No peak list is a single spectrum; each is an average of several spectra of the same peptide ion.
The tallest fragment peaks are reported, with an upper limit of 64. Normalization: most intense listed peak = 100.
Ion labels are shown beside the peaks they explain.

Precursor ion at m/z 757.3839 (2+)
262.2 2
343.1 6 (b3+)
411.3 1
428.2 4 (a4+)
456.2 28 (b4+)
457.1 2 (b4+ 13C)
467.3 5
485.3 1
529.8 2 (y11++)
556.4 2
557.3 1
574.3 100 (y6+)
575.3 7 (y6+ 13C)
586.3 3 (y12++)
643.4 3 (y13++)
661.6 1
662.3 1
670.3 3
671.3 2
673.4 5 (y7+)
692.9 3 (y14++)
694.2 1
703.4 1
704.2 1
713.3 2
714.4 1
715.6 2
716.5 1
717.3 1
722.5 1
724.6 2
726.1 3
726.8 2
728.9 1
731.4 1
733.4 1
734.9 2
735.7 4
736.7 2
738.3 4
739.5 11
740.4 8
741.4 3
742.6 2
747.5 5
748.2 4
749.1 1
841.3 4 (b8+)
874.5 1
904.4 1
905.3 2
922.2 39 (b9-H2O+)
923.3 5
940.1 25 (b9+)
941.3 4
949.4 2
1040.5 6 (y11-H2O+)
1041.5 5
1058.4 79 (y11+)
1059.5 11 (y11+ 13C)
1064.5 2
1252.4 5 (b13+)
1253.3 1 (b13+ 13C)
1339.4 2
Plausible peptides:
1. [Acetyl]-SVNIPSNSVPSGASR 99%
Molecular formula: C62H104N20O24 | Monoisotopic mass: 1512.7532 Da | Intensity explained: 75% | Backbone bonds with an ion: 7 of 14 | Source protein: Solute carrier family 12 member 1 (Slc12a1, P55016) | Protein positions: 2-16 | Species: Rattus norvegicus | Order not shown by the fragments: P5-S8, P10-A13, S14-R15

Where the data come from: The sample was obtained from Rattus norvegicus. Frag. method: CID. Fragment m/z values are accurate only to about 0.5.